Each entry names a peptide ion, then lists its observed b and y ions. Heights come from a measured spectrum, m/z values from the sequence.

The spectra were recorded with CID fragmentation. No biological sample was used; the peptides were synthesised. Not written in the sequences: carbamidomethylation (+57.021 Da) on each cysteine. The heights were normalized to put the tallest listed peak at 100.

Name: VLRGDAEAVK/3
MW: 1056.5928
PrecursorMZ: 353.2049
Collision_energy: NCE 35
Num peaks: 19
147.1128 6 y(1)
185.1341 12 b(3)++
213.1598 5 b(2)
246.1812 3 y(2)
259.1526 2 y(5)++
271.1583 6 b(5)++
306.6768 2 b(6)++
317.2183 21 y(3)
345.1768 2 y(7)++
371.1981 6 b(7)++
406.7167 2 b(8)++
423.2274 42 y(8)++
446.2609 9 y(4)
456.2509 2 b(9)++
479.7694 100 y(9)++
517.2980 4 y(5)
541.3093 3 b(5)
612.3464 4 b(6)
812.4261 1 b(8)

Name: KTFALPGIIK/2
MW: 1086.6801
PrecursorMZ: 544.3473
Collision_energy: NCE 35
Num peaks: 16
230.1499 8 b(2)
260.1969 8 y(2)
377.2183 2 b(3)
430.3024 4 y(4)
448.2554 5 b(4)
471.2946 2 b(9)++
480.2999 2 y(9)++
527.3552 48 y(5)
561.3395 14 b(5)
640.4392 18 y(6)
711.4763 28 y(7)
715.4138 3 b(7)
828.4978 16 b(8)
858.5447 67 y(8)
941.5818 28 b(9)
959.5924 100 y(9)

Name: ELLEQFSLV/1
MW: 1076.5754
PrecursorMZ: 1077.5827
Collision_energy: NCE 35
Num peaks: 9
485.2606 1 b(4)
593.3293 4 y(5)
613.3192 5 b(5)
722.3719 4 y(6)
760.3876 20 b(6)
835.4560 4 y(7)
847.4196 29 b(7)
948.5400 2 y(8)
960.5037 100 b(8)

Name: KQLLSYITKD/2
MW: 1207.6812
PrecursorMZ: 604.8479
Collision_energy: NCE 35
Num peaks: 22
257.1608 5 b(2)
262.1397 20 y(2)
363.1874 33 y(3)
363.6871 6 y(6)++
370.2449 10 b(3)
420.2291 1 y(7)++
474.2816 6 b(8)++
476.2715 14 y(4)
476.7711 5 y(8)++
483.3289 25 b(4)
538.3292 18 b(9)++
540.8004 4 y(9)++
570.3610 16 b(5)
639.3348 17 y(5)
726.3668 42 y(6)
733.4243 16 b(6)
839.4509 40 y(7)
846.5084 95 b(7)
947.5560 100 b(8)
952.5350 72 y(8)
1075.6510 2 b(9)
1080.5935 94 y(9)

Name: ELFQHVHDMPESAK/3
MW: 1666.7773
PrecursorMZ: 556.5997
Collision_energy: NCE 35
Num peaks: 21
243.1339 4 b(2)
266.1423 4 y(5)++
305.1819 13 y(3)
328.1635 2 b(5)++
389.1760 7 y(7)++
434.2245 2 y(4)
446.2272 4 b(7)++
457.7055 28 y(8)++
503.7407 4 b(8)++
507.2397 28 y(9)++
518.2609 2 b(4)
531.2773 39 y(5)
569.2609 2 b(9)++
575.7691 72 y(10)++
639.7984 20 y(11)++
662.3178 22 y(6)
682.3086 4 b(11)++
713.3326 100 y(12)++
761.3432 9 b(13)++
777.3447 28 y(7)
914.4036 7 y(8)

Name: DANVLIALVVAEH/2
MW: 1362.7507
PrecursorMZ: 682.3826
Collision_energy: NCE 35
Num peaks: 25
285.1194 10 y(2)
301.1143 12 b(3)
356.1565 46 y(3)
400.1827 31 b(4)
426.2529 2 y(8)++
455.2249 84 y(4)
482.7949 13 y(9)++
513.2667 43 b(5)
532.3292 2 y(10)++
554.2933 70 y(5)
589.3506 11 y(11)++
624.8691 49 y(12)++
626.3508 59 b(6)
667.3774 55 y(6)
697.3879 24 b(7)
738.4145 80 y(7)
810.4720 52 b(8)
851.4985 81 y(8)
909.5404 100 b(9)
964.5826 92 y(9)
1008.6088 75 b(10)
1063.6510 8 y(10)
1079.6459 23 b(11)
1177.6940 2 y(11)
1208.6885 22 b(12)